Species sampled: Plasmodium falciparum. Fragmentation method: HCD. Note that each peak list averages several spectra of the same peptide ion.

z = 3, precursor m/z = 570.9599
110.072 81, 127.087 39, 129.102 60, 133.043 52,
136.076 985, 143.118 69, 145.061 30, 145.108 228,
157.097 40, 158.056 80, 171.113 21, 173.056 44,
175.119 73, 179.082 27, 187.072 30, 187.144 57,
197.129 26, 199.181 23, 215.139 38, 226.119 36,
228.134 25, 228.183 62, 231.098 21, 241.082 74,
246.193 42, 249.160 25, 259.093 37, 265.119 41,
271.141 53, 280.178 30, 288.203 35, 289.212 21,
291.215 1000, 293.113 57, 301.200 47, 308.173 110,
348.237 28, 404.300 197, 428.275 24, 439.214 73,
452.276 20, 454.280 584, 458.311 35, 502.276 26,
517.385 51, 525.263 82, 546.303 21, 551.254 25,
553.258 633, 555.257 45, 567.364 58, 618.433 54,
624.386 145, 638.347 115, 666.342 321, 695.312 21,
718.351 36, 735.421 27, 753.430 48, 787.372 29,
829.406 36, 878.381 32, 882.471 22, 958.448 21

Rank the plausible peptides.
[iTRAQ4plex]-YMNIYEEGLYK[iTRAQ4plex]
Chance of being right: 99%
Also possible: -

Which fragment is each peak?
291.215 -> y1, 136.076 -> imm(Y), 553.258 -> b3, 454.280 -> y2, 666.342 -> b4, 145.108 -> whole tag, 624.386 -> y4, 638.347 -> a4, 308.173 -> b1, 525.263 -> a3, 241.082 -> internal EE-H2O, 439.214 -> b2, 143.118 -> internal GL-CO, 567.364 -> y3, 293.113 -> internal YE, 753.430 -> y5, 265.119 -> internal YE-CO, 259.093 -> internal EE, 829.406 -> b5, 187.072 -> internal EG, 280.178 -> a1, 735.421 -> y5-H2O, 228.134 -> internal NI, 882.471 -> y6, 958.448 -> b6, 171.113 -> internal GL, 231.098 -> internal EE-CO

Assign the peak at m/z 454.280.
Identity of m/z 454.280: y2 - the last 2 residues (YK), charge 1+.

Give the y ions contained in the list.
y1, y2, y3, y4, y5 and y6.

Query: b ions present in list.
b1, b2, b3, b4, b5 and b6.